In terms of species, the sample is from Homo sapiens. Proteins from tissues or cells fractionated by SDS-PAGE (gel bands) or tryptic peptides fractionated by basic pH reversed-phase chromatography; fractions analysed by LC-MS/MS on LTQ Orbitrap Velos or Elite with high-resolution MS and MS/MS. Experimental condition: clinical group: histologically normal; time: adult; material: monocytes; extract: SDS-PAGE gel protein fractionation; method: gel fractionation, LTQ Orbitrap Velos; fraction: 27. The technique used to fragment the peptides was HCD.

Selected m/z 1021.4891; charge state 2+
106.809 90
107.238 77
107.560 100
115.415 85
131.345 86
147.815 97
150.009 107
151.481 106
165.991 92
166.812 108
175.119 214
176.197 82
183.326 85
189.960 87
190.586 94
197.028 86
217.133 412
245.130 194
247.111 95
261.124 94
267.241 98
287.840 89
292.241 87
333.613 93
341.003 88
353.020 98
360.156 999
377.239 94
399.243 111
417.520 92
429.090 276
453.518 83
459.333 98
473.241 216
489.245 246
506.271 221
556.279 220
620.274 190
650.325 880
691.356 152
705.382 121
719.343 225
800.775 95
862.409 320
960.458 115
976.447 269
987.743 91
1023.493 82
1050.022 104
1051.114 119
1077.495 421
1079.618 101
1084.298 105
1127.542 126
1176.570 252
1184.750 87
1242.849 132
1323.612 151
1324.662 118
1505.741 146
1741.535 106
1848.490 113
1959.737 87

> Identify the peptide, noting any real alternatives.
PFDLM[Oxidation]VFVTNPDGSPAYR 99%

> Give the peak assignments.
b3	360.156
y6	650.325
y10	1077.495
a2	217.133
y8	862.409
y9	976.447
y11	1176.570
y4-NH3	489.245
b6	719.343
y4	506.271
b5-CH4SO	556.279
b4	473.241
y1	175.119
b2	245.130
b5	620.274
y14-CH4SO	1505.741
int. M[Oxidation]V	247.111